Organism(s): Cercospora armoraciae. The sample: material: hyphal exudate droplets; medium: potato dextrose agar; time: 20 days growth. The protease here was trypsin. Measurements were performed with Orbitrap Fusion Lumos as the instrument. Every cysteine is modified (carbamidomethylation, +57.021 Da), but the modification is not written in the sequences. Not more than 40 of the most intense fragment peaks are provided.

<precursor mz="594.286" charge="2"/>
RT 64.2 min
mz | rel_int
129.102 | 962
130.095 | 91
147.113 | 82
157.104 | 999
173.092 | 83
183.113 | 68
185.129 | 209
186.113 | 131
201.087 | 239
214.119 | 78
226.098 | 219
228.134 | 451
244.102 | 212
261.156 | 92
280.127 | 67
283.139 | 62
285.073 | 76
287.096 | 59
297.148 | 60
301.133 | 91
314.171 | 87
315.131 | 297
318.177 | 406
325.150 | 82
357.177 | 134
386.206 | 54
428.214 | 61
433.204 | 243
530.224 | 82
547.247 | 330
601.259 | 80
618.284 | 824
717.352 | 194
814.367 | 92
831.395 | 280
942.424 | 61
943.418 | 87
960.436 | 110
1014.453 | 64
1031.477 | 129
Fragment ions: a1 129.10, y1 147.11, int AE-CO 173.09, int AE 201.09, int NV 214.12, b2 228.13, y2 261.16, y6-NH3²⁺ 301.13, int AEN 315.13, y3 318.18, b3 357.18, y4 433.20, y5-NH3 530.22, y5 547.25, y6-NH3 601.26, y6 618.28, y7 717.35, y8-NH3 814.37, y8 831.40, y9-H2O 942.42, y9-NH3 943.42, y9 960.44, y10-NH3 1014.45, y10 1031.48
Assignment: (+43.01)-LAENVANDGNK
Estimated probability: 85%
Could also be: none
PTMs: carbamylation on the N-terminus
Chemical formula: C47H78N16O20
Matched intensity: 68%
Neutral mass: 1186.557 Da